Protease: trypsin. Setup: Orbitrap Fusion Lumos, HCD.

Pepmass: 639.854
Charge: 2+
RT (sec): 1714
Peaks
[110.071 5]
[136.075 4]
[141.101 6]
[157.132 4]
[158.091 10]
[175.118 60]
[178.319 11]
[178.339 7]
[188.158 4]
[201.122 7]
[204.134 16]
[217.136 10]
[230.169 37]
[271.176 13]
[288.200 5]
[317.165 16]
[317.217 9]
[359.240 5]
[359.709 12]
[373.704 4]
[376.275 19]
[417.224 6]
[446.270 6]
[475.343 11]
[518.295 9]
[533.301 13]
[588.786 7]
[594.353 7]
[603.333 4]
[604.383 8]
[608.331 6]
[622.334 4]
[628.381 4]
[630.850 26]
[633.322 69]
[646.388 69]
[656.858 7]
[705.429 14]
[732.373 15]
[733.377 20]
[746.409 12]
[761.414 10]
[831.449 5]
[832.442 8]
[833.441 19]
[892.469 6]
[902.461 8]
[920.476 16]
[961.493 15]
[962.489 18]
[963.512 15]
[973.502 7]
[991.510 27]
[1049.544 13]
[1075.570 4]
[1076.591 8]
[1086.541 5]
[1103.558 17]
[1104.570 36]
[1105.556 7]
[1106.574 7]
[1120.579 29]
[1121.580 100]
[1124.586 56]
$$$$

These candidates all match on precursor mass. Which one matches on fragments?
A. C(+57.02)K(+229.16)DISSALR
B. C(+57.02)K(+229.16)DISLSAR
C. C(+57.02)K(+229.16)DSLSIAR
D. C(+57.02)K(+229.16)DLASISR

C(+57.02)K(+229.16)DISSALR, candidate A.

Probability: 99%
Labelled peaks: 158.09 -> y1-NH3, 175.12 -> y1, 230.17 -> whole tag, 271.18 -> y2-NH3, 288.20 -> y2, 359.24 -> y3, 373.70 -> b4(2+), 417.22 -> b5(2+), 446.27 -> y4, 518.30 -> b2, 533.30 -> y5, 628.38 -> y6-H2O, 630.85 -> precursor-H2O(2+), 633.32 -> b3, 646.39 -> y6, 746.41 -> b4, 761.41 -> y7, 833.44 -> b5, 902.46 -> b6-H2O, 920.48 -> b6, 963.51 -> a7, 973.50 -> b7-H2O, 991.51 -> b7